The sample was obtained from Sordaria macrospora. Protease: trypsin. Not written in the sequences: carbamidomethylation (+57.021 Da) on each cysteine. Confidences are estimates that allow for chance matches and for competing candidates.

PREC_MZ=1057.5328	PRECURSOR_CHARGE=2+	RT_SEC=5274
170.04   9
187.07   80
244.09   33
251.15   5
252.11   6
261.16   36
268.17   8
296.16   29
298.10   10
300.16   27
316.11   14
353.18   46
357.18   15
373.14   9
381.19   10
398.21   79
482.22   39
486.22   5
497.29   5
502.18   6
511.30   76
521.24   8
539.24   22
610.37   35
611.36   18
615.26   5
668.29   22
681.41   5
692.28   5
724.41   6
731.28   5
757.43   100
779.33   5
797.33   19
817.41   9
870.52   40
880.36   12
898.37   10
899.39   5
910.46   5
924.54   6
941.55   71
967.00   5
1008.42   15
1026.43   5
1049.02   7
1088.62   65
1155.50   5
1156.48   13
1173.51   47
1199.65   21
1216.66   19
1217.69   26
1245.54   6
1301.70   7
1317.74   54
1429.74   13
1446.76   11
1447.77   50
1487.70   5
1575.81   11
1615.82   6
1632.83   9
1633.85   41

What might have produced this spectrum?
[-17.0265]-QALGEGEETQFAIFVLHNK
Match probability: 99%
Other contenders: none

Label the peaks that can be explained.
y2 +NK	261.16
y3 +H	398.21
y4 +L	511.30
y5 +V	610.37
y6 +F	757.43
y7 +I	870.52
y8 +A	941.55
y9 +F	1088.62
y10 +Q	1216.66
y11 +T	1317.74
y12 +E	1446.76
y13 +E	1575.81
y14 +G	1632.83
b3 +[-17.0265]-QAL	296.16
b4 +G	353.18
b5 +E	482.22
b6 +G	539.24
b7 +E	668.29
b8 +E	797.33
b9 +T	898.37
b10 +Q	1026.43
b11 +F	1173.51
y3-NH3	381.19
y8-NH3	924.54
y10-NH3	1199.65
y12-NH3	1429.74
y14-NH3	1615.82
b6-H2O	521.24
b8-H2O	779.33
b9-H2O	880.36
b10-H2O	1008.42
b11-H2O	1155.50
b11-NH3	1156.48
a3	268.17
prec-NH3++	1049.02
int. GE	187.07
int. GEG	244.09
int. LH	251.15
int. HN	252.11
int. EGE-H2O	298.10
int. LGE	300.16
int. EGE	316.11
int. LGEG	357.18
int. GEGE	373.14
int. FVLH	497.29